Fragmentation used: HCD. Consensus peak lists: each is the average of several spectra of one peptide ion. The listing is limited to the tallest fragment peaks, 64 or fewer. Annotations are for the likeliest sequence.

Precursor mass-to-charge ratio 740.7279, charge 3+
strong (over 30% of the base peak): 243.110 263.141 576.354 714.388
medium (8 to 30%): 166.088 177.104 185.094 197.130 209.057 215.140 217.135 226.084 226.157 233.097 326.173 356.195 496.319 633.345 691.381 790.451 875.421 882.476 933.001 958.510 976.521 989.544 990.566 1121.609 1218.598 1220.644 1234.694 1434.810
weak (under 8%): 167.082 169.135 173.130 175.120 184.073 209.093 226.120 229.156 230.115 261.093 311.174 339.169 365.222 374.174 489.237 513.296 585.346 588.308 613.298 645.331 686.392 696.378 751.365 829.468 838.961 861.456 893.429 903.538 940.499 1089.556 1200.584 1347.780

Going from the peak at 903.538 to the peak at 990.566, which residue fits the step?
The spacing of 87.028 matches serine (S), whose residue mass is 87.032.

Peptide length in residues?
Residue count: 20.

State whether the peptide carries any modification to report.
No.

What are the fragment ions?
576.354 [y5], 691.381 [y6 +D], 790.451 [y7 +V], 903.538 [y8 +L], 990.566 [y9 +S], 1121.609 [y10 +M], 1234.694 [y11 +L], 1347.780 [y12 +I], 1434.810 [y13 +S], 838.961 [y15 2+ +NQ], 882.476 [y16 2+ +S], 933.001 [y17 2+ +T], 989.544 [y18 2+ +L], 243.110 [b2 +NQ], 356.195 [b3 +L], 226.084 [b2-NH3], 339.169 [b3-NH3]

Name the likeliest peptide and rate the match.
NQLTSNQSILMSLVDGPFKK (prob. 99%)

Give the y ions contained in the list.
y5, y6, y7, y8, y9, y10, y11, y12, y13, y15, y16, y17 and y18.

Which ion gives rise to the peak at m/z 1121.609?
Ion y10 is the peak at m/z 1121.609: the last 10 residues (MSLVDGPFKK), charge 1+.